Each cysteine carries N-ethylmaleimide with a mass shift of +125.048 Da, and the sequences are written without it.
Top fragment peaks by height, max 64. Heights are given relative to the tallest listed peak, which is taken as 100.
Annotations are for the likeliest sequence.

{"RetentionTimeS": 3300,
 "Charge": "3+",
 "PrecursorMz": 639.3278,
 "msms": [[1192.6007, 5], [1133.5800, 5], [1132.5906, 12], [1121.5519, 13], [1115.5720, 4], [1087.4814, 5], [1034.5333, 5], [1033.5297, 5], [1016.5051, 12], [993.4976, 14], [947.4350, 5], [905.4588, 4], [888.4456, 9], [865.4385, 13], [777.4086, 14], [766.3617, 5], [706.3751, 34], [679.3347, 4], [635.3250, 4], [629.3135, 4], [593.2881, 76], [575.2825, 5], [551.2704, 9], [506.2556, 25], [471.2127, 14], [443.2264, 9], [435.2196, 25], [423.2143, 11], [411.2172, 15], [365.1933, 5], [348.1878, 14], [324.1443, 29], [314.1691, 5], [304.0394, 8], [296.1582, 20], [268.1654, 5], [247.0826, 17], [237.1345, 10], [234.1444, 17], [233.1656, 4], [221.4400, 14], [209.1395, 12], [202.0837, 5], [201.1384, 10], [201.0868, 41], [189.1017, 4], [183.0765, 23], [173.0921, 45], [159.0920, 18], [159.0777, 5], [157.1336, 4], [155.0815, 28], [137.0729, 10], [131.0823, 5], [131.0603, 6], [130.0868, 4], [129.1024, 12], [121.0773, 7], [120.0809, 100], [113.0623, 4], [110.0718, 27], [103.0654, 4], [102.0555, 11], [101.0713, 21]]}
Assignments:
ion	m/z
Imm-F	120.0809
y6	593.2881
a2	173.0921
b2	201.0868
y7	706.3751
int. WH	324.1443
Imm-H	110.0718
y5	506.2556
y4	435.2196
b2-18	183.0765
Imm-Q	101.0713
b3-18	296.1582
Imm-W	159.0920
y2	234.1444
int. FWH	471.2127
y3	348.1878
y8	777.4086
b8-18	993.4976
b7-18	865.4385
b9-18	1121.5519
y1-18	129.1024
int. HV-28	209.1395
y10-17	1016.5051
y11	1132.5906
a1	102.0555
int. WHV	423.2143
int. HV	237.1345
y9-17	888.4456
int. WHVQ	551.2704
b4-18	443.2264
int. HVQ	365.1933
b6-18	766.3617
int. SA	159.0777
b3	314.1691
int. SN	202.0837
y10+i	1034.5333
b10-18	1192.6007
y10	1033.5297
int. SA-28	131.0823
y6-18	575.2825
y1-17	130.0868
y9	905.4588
b5-18	629.3135
y12^2	635.3250
y11-17	1115.5720
Proposed sequence: EALFWHVQQALSASNSK [0.99]
Explained intensity: 83% | Bonds covered: 13 of 16 | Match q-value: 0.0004 | Species: Escherichia coli | Precursor neutral mass: 1914.962 Da | Residues whose order the peaks leave open: E1-A2, F4-W5, S16-K17

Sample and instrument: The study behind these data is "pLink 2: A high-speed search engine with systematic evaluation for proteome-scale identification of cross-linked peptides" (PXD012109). Sampled organism(s): Escherichia coli. Benchmarking study for the cross-linked peptide search engine pLink 2 using 15N metabolically labeled datasets. This run belongs to the E. coli disulfide (SS) dataset: periplasmic proteins from unlabeled and 15N-labeled E. coli cells mixed 1:1, used to evaluate identification precision of native disulfide cross-links. The sample: material: periplasmic proteins; medium: M9 medium; mixed: unlabeled and 15N-labeled cells; fraction: 7. For digestion, trypsin was used. Instrument used: Q Exactive. Fragmentation used: HCD.